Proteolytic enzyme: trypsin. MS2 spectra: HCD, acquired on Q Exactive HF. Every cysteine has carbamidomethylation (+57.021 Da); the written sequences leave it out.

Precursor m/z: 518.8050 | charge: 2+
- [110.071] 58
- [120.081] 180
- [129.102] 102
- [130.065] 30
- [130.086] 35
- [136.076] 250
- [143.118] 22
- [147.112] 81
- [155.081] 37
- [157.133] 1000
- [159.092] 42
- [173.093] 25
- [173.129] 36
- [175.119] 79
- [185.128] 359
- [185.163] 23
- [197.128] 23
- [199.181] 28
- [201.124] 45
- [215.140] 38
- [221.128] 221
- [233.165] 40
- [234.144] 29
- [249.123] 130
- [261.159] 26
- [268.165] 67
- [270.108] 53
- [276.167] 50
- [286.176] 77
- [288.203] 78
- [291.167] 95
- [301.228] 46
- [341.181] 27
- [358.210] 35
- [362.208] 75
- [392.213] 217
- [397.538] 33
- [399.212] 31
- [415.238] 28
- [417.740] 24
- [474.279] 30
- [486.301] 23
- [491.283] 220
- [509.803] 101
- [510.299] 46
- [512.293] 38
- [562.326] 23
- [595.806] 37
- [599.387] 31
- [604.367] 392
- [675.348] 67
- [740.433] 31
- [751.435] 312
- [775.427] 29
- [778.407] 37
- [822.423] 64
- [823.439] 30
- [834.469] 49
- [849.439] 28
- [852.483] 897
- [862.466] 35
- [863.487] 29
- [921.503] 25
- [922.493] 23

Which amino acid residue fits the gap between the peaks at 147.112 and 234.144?
Delta = 87.032; match: serine (S) (residue mass 87.032).

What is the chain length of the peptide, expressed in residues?
Residues: 10.

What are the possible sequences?
AITFLVTGSK
Estimated confidence: confident, 99%
Other possibilities: nothing close

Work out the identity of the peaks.
y1 +K 147.112, y2 +S 234.144, y3 +G 291.167, y4 +T 392.213, y5 +V 491.283, y6 +L 604.367, y7 +F 751.435, y8 +T 852.483, b2 +AI 185.128, b3 +T 286.176, y1-H2O 129.102, y1-NH3 130.086, y8-H2O 834.469, y8-H2O++ 417.740, y9-H2O++ 474.279, b3-H2O 268.165, b4-H2O 415.238, a2 157.133, p-H2O++ 509.803, int VT-CO 173.129, int IT-H2O 197.128, int VT 201.124, int IT 215.140, int TF-CO 221.128, int FL-CO 233.165, int TF 249.123, int FL 261.159, int ITF 362.208, imm F 120.081

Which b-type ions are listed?
b2 and b3.

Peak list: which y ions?
y1, y2, y3, y4, y5, y6, y7 and y8.

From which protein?
Calponin-homology (CH) domain-containing protein (F2P81_017002, A0A6A4SGG8), residues 46 to 55 (not unique: other genes encoding it, 2).